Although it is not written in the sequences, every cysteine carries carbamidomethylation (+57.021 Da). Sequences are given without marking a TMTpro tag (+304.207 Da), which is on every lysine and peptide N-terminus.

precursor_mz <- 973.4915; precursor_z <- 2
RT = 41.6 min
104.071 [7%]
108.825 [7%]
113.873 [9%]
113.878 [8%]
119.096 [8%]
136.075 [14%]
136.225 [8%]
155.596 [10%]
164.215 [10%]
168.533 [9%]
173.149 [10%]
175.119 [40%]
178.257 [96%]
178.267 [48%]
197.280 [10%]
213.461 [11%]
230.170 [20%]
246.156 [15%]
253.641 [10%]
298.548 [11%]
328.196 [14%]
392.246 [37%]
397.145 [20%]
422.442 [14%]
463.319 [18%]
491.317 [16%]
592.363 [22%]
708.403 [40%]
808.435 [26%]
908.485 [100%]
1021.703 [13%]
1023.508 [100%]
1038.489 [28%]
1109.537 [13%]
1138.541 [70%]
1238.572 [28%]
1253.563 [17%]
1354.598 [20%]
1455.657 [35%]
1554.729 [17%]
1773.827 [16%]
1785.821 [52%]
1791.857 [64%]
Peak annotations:
1023.51 y9
908.49 y8
1138.54 y10
708.40 y6
175.12 y1
392.25 b1
1455.66 y13
1238.57 b9
1038.49 b7
808.44 b5
592.36 b3
1354.60 y12
463.32 a2
1253.56 y11
1554.73 y14
491.32 b2
246.16 y2
136.08 imm Y
328.20 y3-NH3
1109.54 b8
Assignment: SVTTDDDAEYTVVAR
Probability correct: 0.99
Modifications: only the fixed ones
Chemical formula: C76[13C]7H133N19[15N]2O32
Calculated monoisotopic mass: 1944.9601 Da
Mass error: +4.3 ppm
Intensity explained: 59%
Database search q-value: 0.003
Source protein: Titin (Ttn, A2ASS6)
Position in protein: 33542-33556
Precursor neutral mass: 1944.968 Da

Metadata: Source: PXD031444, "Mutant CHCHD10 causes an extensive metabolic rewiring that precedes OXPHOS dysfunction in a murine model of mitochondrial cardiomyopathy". The sample was taken from Mus musculus. The peptides result from digestion with trypsin. The instrument in this experiment was Orbitrap Fusion Lumos; ions were fragmented by HCD.